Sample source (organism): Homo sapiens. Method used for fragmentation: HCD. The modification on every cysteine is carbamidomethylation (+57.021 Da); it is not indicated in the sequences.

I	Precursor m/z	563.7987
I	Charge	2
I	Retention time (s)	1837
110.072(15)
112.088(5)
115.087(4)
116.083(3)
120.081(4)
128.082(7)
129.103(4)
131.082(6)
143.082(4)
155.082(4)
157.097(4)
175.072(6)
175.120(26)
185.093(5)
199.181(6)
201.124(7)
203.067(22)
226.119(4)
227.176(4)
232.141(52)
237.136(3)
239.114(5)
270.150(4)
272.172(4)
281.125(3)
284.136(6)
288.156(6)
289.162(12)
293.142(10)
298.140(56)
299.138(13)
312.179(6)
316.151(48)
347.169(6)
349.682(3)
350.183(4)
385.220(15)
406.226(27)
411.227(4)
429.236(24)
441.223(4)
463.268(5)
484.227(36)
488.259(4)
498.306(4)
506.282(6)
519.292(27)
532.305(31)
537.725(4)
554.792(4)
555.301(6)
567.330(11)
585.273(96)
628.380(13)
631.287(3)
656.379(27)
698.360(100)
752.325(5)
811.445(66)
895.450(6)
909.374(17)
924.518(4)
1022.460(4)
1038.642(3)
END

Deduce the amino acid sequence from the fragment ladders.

Given a precursor m/z of 563.7987 and a charge of 2+, the neutral mass equals 1125.583 Da.

y ladder, read from the C-terminal end, beginning with water plus a proton (19.018):
y1 175.120: +156.102 = R
y2 232.141: +57.021 = G
y3 347.169: +115.028 = D
y4 484.227: +137.058 = H
y5 585.273: +101.046 = T
y6 698.360: +113.087 = L/I
y7 811.445: +113.085 = L/I
y8 924.518: +113.073 = L/I
Between the last y ion and the whole peptide (MH+): 202.07 = tentatively A + M, or D + S, order unknown

b ions: N-terminus first, starting mass one proton (1.007):
b2 203.067: +202.060 = tentatively A + M, or D + S, order unknown
b3 316.151: +113.084 = L/I
b4 429.236: +113.085 = L/I
b? 895.450: +466.214 = a stretch of undetermined residues
The last b ion falls 213.13 short of MH+ minus water, which corresponds to tentatively G + R, or N + V, order unknown

That gives {202.060}LLLTHDGR; these steps do not settle the rest. I and L are not distinguished.

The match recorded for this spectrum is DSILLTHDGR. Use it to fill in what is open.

The gap of 202.060 is DS, calculated 202.059.
Peptide mass: 1125.578 Da (calculated).

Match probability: 0.99
Fragment ions: 110.072 is imm(H); 112.088 is imm(R-NH3); 175.072 is a2+; 175.120 is y1+; 199.181 is internal IL-CO; 201.124 is internal SI; 203.067 is b2+; 227.176 is internal IL; 232.141 is y2+; 239.114 is internal TH; 284.136 is y5-H2O++; 288.156 is a3+; 293.142 is y5++; 298.140 is b3-H2O+; 316.151 is b3+; 347.169 is y3+; 349.682 is y6++; 406.226 is y7++; 411.227 is b4-H2O+; 429.236 is b4+; 484.227 is y4+; 506.282 is y9++; 554.792 is p-H2O++; 585.273 is y5+; 698.360 is y6+; 811.445 is y7+; 895.450 is b8+; 924.518 is y8+